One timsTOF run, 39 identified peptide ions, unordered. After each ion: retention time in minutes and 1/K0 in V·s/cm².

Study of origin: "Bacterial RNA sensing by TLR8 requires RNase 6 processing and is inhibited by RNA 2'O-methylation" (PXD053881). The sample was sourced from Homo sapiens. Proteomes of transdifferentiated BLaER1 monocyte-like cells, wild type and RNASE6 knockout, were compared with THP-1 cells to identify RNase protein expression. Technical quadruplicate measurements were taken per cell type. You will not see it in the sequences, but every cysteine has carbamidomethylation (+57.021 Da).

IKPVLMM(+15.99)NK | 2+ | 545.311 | 15.1 min | 0.875
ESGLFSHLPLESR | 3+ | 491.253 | 63.9 min | 0.763
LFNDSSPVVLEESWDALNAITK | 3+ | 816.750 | 92.7 min | 1.037
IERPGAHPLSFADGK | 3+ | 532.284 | 25.9 min | 0.846
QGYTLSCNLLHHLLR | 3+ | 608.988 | 68.4 min | 0.841
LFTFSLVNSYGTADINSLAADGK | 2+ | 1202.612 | 86.8 min | 1.274
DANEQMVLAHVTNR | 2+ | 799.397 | 43.2 min | 1.036
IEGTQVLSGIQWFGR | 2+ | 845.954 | 83.5 min | 1.060
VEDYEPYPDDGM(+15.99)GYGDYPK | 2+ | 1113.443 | 50.4 min | 1.229
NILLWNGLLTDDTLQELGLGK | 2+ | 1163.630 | 94.8 min | 1.289
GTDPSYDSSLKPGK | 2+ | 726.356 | 14.8 min | 0.992
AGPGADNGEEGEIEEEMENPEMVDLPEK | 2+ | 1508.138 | 75.5 min | 1.382
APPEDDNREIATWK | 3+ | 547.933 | 28.8 min | 0.802
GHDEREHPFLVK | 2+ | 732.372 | 10.0 min | 1.001
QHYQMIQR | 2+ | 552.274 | 9.4 min | 0.891
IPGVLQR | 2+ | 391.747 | 24.2 min | 0.753
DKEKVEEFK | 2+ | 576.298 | 7.0 min | 0.875
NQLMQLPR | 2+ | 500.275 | 39.3 min | 0.823
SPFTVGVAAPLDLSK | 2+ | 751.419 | 74.6 min | 1.009
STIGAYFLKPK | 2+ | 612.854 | 44.6 min | 0.970
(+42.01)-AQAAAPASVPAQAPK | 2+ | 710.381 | 24.4 min | 0.989
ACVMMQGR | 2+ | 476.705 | 12.1 min | 0.809
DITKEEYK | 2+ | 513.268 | 8.3 min | 0.845
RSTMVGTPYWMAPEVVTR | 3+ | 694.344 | 67.7 min | 0.882
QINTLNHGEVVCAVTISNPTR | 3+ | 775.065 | 51.5 min | 1.019
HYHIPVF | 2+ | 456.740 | 44.9 min | 0.825
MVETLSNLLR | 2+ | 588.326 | 68.5 min | 0.913
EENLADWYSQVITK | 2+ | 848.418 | 79.9 min | 1.065
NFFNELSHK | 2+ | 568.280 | 39.5 min | 0.870
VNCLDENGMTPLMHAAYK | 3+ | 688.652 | 56.5 min | 0.877
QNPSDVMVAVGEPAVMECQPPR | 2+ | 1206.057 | 69.9 min | 1.240
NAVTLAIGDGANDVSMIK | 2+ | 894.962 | 72.6 min | 1.199
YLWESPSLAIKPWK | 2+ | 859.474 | 75.8 min | 1.107
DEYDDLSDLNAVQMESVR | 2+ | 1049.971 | 74.4 min | 1.176
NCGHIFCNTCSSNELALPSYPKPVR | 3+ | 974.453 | 57.6 min | 1.097
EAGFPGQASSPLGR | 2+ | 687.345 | 41.7 min | 0.938
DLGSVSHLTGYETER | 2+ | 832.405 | 45.1 min | 1.062
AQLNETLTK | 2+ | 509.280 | 16.8 min | 0.832
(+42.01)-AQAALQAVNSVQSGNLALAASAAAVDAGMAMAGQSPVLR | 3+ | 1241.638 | 95.2 min | 1.479